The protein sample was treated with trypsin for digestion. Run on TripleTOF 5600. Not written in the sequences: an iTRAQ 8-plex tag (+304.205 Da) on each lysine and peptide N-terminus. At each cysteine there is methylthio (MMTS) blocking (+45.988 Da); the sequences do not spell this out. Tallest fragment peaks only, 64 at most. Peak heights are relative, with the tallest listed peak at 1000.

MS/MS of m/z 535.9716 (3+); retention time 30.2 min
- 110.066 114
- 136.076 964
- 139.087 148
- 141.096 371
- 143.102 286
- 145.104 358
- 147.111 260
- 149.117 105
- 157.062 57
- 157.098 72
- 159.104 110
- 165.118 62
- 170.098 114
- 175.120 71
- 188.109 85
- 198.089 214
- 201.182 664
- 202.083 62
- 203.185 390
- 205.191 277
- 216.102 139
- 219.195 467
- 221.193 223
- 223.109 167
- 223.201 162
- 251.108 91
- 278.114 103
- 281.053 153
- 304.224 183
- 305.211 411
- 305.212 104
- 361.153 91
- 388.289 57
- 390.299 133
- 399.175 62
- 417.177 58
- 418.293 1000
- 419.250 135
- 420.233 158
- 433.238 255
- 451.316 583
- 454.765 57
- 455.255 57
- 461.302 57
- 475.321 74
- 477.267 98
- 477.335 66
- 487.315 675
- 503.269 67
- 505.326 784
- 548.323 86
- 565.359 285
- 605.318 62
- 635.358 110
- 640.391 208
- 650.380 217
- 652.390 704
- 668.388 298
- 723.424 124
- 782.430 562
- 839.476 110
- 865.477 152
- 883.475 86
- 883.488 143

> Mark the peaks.
451.316 → y(1) +K
565.359 → y(2) +N
652.390 → y(3) +S
723.424 → y(4) +A
418.293 → b(1) +L
505.326 → b(2) +S
668.388 → b(3) +Y
782.430 → b(4) +N
883.475 → b(5) +T
635.358 → y(3)-NH3
487.315 → b(2)-H2O
650.380 → b(3)-H2O
390.299 → a(1)
477.335 → a(2)
640.391 → a(3)
202.083 → internal SN
278.114 → internal YN
136.076 → imm. Y
305.211 → cleaved tag

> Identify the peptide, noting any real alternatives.
1. LSYNTASNK (prob. 0.99)

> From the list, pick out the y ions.
y1, y2, y3 and y4.

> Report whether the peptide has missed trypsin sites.
Zero missed sites.

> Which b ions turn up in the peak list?
b1, b2, b3, b4 and b5.